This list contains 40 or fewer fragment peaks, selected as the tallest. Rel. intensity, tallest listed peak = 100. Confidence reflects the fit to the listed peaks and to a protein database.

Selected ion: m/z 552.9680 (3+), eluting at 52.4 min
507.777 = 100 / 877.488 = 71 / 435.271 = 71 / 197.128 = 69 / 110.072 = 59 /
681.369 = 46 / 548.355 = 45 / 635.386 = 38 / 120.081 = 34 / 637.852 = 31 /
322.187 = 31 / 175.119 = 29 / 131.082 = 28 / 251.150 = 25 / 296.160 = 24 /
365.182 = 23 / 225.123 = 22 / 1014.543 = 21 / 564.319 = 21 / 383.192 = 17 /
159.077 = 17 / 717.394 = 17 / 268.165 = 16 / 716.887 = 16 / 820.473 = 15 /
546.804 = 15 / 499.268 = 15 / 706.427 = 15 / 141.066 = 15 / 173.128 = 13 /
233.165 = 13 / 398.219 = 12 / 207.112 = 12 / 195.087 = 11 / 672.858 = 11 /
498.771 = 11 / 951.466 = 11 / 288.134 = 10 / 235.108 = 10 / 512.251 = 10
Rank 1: (-17.03)-QLASFLHGNASLLFR [very high]
Calculated mass: 1655.8784 Da
Error: +2.3 ppm
Explained intensity: 95%
Bond coverage: 13 of 14
Protein: Breast cancer anti-estrogen resistance protein 1 (BCAR1, P56945)
Taxon: Homo sapiens
Measured neutral mass: 1655.882 Da
Order not shown by the fragments: Q1-L2
Ion assignments: 175.119: y(1), 322.187: y(2), 435.271: y(3), 548.355: y(4), 635.386: y(5), 706.427: y(6), 820.473: y(7), 877.488: y(8), 1014.543: y(9), 507.777: y(9)(2+), 564.319: y(10)(2+), 637.852: y(11)(2+), 681.369: y(12)(2+), 716.887: y(13)(2+), 225.123: b(2), 296.160: b(3), 383.192: b(4), 951.466: b(9), 498.771: y(9)-18(2+), 499.268: y(9)-17(2+), 672.858: y(12)-17(2+), 207.112: b(2)-18, 365.182: b(4)-18, 512.251: b(5)-18, 197.128: a(2), 268.165: a(3), 131.082: internal AS-28, 141.066: internal AS-18, 159.077: internal AS, 195.087: internal HG, 235.108: internal SF, 251.150: internal LH, 398.219: internal FLH, 110.072: imm(H), 120.081: imm(F), 717.394: y(13)(2+) isotope

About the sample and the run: The sample comes from Homo sapiens. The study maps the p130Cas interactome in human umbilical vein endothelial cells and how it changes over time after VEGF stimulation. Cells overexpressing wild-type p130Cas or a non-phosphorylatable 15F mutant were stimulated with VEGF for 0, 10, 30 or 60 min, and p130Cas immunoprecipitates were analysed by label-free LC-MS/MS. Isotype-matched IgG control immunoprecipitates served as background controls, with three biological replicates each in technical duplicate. The sample: strain: HUVEC; material: endothelial cell lysate immunoprecipitate; genotype: p130Cas 15F mutant overexpression; treatment: untreated; time: 0 min; extract: p130Cas IP; method: nanoLC-MS/MS Q Exactive, label-free DDA. The peptides result from digestion with trypsin. Fragmentation: HCD.